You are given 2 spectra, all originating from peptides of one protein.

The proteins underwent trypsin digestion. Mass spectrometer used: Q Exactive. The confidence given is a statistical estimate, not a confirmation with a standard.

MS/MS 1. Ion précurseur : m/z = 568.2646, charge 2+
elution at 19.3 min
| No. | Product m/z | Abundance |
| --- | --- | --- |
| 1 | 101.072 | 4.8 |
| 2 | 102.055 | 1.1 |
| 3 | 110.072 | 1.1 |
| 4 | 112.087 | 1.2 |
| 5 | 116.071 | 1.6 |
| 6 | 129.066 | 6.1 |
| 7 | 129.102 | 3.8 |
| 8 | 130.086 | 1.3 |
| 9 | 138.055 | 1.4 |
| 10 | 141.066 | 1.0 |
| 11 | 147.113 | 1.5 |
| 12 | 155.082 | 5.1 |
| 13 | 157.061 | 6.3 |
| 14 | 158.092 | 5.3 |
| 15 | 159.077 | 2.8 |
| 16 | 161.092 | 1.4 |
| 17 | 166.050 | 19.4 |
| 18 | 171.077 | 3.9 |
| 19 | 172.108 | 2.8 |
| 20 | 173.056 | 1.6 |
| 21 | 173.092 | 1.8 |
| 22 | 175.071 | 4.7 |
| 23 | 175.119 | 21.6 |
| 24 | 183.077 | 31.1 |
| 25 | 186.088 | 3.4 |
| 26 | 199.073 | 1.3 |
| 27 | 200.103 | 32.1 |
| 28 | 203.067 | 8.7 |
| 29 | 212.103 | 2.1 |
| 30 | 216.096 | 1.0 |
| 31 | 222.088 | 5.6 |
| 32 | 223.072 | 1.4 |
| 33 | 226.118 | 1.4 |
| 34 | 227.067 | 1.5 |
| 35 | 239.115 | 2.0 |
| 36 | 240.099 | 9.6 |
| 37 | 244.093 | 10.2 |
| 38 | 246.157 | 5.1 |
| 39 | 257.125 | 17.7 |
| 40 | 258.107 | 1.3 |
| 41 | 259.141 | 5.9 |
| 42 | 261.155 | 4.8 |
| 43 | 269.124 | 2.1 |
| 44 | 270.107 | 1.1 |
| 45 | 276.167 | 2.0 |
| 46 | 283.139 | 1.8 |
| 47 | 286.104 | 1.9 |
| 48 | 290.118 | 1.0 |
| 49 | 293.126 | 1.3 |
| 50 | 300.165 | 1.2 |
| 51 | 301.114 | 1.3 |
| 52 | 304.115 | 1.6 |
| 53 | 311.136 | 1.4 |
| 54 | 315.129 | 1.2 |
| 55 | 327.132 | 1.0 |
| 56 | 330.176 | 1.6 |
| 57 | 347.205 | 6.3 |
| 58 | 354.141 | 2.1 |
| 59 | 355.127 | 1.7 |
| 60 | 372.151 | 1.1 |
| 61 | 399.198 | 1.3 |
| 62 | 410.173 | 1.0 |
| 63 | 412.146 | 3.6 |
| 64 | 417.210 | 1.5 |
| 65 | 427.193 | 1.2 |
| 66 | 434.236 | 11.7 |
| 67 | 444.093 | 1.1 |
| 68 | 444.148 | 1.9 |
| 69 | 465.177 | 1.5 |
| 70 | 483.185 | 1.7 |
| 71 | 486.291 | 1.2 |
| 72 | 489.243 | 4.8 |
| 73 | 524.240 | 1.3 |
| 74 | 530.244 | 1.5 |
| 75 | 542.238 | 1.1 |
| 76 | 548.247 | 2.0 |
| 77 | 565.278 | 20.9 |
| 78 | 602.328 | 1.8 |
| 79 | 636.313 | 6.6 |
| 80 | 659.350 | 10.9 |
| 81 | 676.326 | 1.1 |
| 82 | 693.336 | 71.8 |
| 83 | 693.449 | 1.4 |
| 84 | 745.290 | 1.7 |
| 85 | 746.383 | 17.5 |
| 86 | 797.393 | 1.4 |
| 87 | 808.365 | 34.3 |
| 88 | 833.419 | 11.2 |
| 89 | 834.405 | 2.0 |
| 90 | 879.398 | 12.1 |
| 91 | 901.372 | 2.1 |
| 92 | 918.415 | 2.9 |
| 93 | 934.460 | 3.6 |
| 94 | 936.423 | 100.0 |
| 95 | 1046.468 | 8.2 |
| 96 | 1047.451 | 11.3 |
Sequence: AQGADGAMSATR (prob. 99%)
Assigned peaks:
101.07	imm. Q
112.09	imm. R-NH3
129.07	int GA
141.07	int SA-H2O
155.08	int AT-H2O
158.09	y1-NH3
159.08	int SA
172.11	a2
173.06	int DG
173.09	int AT
175.12	y1
183.08	b2-NH3
186.09	int QG
200.10	b2
239.12	b3-H2O
240.10	b3-NH3
244.09	int GAD
257.13	b3
259.14	y2-NH3
276.17	y2
290.12	int AMS
301.11	int GADG
311.14	b4-NH3
315.13	int ADGA
330.18	y3-NH3
347.21	y3
372.15	int QGAD
417.21	y4-NH3
434.24	y4
483.19	b6-NH3
548.25	y5-NH3
565.28	y5
636.31	y6
693.34	y7
808.37	y8
879.40	y9
918.42	y10-H2O
936.42	y10
1046.47	y11-H2O
1047.45	y11-NH3

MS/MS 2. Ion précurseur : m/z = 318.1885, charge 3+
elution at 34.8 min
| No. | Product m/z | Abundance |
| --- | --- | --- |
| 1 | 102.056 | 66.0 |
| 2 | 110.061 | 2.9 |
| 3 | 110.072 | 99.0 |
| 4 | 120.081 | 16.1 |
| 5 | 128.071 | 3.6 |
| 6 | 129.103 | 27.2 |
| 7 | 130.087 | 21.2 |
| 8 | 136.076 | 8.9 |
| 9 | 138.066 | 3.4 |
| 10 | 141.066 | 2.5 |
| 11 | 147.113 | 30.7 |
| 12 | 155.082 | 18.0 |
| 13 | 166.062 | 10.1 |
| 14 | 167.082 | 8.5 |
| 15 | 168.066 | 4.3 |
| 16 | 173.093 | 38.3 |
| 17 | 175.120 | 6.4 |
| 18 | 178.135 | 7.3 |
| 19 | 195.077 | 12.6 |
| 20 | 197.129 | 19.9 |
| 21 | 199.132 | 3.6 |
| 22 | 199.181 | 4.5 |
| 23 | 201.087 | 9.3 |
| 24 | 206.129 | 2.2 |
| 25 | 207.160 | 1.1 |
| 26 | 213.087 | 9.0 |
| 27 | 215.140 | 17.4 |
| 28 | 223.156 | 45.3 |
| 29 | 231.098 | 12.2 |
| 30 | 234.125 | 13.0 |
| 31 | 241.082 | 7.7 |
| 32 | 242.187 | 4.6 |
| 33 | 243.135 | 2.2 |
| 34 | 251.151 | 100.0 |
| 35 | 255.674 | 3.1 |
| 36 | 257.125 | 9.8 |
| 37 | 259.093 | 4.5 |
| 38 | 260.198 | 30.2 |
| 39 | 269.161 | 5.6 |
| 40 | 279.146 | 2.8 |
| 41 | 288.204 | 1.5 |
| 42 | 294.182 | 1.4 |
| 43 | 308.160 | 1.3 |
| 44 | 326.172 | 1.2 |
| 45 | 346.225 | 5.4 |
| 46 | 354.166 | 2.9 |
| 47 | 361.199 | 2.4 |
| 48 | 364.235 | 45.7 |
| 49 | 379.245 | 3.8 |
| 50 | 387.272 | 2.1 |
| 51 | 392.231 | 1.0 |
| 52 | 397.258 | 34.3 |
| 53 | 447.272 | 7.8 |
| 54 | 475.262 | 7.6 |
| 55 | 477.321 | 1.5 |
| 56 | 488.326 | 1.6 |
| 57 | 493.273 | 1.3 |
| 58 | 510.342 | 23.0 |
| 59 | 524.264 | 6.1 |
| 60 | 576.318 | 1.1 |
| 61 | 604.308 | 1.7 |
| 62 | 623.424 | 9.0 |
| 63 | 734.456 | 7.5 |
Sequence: AEELLHLK (prob. 99%)
Assigned peaks:
102.06	imm. E
110.07	imm. H
129.10	y1-H2O
130.09	y1-NH3
147.11	y1
173.09	a2
199.13	y3(2+)
201.09	b2
242.19	y2-H2O
255.67	y4(2+)
260.20	y2
364.24	int LLH
379.25	y3-H2O
397.26	y3
477.32	int LLHL
510.34	y4
623.42	y5
734.46	y6-H2O

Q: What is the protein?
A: Nicotinate phosphoribosyltransferase (HMPREF9195_00319, A0AA87TFJ3, Treponema medium).

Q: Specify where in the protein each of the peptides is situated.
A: AQGADGAMSATR (158-169), AEELLHLK (406-413).

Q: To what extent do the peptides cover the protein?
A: The coverage comes to 20 of 475 residues, or 4%.